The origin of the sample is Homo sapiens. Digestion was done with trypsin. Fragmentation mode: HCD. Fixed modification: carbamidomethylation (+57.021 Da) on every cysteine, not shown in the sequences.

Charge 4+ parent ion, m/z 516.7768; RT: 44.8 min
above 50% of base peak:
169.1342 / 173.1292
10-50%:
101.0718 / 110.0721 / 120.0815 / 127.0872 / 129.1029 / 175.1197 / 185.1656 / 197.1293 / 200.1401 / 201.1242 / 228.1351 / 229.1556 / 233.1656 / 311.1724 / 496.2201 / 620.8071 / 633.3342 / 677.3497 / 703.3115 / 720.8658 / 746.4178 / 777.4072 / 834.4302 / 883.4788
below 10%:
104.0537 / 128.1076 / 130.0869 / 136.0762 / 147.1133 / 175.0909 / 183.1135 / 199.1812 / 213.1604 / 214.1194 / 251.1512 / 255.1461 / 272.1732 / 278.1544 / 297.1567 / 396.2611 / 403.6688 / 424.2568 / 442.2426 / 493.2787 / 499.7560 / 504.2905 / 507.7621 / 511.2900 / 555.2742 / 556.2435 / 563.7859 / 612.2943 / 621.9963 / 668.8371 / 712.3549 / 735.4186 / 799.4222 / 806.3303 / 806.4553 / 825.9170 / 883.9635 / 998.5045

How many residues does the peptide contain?
Length: 18 residues.

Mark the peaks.
175.1197 -> y1 +R; 504.2905 -> y4 +NSK; 633.3342 -> y5 +E; 746.4178 -> y6 +L; 883.4788 -> y7 +H; 442.2426 -> y7++; 998.5045 -> y8 +D; 499.7560 -> y8++; 563.7859 -> y9++ +Q; 620.8071 -> y10++ +N; 677.3497 -> y11++ +L; 720.8658 -> y12++ +S; 777.4072 -> y13++ +L; 834.4302 -> y14++ +N; 883.9635 -> y15++ +V; 621.9963 -> y16+++ +P; 201.1242 -> b2 +TV; 511.2900 -> b5 +PVN; 555.2742 -> y9-NH3++; 612.2943 -> y10-NH3++; 668.8371 -> y11-NH3++; 712.3549 -> y12-NH3++; 825.9170 -> y14-NH3++; 183.1135 -> b2-H2O; 493.2787 -> b5-H2O; 173.1292 -> a2; 169.1342 -> int(VP-CO); 197.1293 -> int(VP); 200.1401 -> int(NL-CO); 214.1194 -> int(VN); 228.1351 -> int(NL); 251.1512 -> int(HL); 311.1724 -> int(PVN); 424.2568 -> int(PVNL); 101.0718 -> imm Q; 110.0721 -> imm H

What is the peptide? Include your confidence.
TVPVNLSLNQDHLENSKR - 0.99

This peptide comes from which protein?
Grainyhead-like protein 2 homolog (GRHL2, Q6ISB3), residues 119 to 136.

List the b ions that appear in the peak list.
b2 and b5.